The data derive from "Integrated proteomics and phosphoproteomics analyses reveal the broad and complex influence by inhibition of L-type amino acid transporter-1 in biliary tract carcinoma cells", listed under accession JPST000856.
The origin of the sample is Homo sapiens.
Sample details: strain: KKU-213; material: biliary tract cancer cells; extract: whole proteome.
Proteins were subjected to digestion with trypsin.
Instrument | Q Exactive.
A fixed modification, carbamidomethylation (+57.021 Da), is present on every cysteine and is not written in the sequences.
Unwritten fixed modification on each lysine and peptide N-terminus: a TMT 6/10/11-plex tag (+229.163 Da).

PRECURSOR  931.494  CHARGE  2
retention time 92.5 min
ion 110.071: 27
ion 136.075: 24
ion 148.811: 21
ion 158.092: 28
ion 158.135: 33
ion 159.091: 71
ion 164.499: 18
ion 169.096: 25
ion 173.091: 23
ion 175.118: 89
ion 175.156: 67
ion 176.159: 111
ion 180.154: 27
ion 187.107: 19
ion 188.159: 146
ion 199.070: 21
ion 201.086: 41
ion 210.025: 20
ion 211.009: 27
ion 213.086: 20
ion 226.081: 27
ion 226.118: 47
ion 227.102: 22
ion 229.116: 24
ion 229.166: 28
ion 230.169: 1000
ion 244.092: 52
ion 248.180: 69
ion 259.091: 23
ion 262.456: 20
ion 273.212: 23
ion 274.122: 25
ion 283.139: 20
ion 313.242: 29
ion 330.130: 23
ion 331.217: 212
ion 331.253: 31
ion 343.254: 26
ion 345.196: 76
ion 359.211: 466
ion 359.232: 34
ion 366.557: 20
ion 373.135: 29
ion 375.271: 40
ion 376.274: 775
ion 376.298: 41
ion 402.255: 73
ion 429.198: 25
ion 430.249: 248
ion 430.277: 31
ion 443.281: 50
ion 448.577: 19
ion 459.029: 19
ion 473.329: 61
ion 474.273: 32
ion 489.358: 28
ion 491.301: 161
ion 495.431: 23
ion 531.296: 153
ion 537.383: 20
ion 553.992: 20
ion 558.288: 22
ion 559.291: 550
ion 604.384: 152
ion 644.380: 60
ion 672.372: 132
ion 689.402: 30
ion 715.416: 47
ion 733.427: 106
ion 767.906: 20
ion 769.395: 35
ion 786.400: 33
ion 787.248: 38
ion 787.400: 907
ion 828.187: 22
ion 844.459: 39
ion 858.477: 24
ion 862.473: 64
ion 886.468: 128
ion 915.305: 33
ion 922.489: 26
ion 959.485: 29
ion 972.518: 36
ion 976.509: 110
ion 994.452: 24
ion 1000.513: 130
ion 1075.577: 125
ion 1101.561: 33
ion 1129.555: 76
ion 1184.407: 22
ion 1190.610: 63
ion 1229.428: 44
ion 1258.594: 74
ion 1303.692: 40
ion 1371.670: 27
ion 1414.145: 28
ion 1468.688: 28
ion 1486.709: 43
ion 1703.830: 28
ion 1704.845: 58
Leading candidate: EAELDVNEELDK
How sure: 0.99
Modifications: only the fixed ones | Monoisotopic mass: 1860.9722 Da | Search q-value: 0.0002 | Order not shown by the fragments: none
Annotated peaks:
173.091  AE-CO internal
201.086  AE internal
226.081  NE-H2O internal
229.116  LD internal
230.169  whole tag
244.092  NE internal
259.091  EE internal
331.217  a1+
359.211  b1+
373.135  NEE internal
376.274  y1+
402.255  a2+
429.198  AELD internal
430.249  b2+
474.273  y2-NH3+
491.301  y2+
531.296  a3+
559.291  b3+
604.384  y3+
644.380  a4+
672.372  b4+
715.416  y4-H2O+
733.427  y4+
769.395  b5-H2O+
787.400  b5+
844.459  y5-H2O+
858.477  a6+
862.473  y5+
886.468  b6+
922.489  precursor-H2O++
959.485  y6-NH3+
972.518  a7+
976.509  y6+
1000.513  b7+
1075.577  y7+
1101.561  a8+
1129.555  b8+
1190.610  y8+
1258.594  b9+
1303.692  y9+
1371.670  b10+
1468.688  b11-H2O+
1486.709  b11+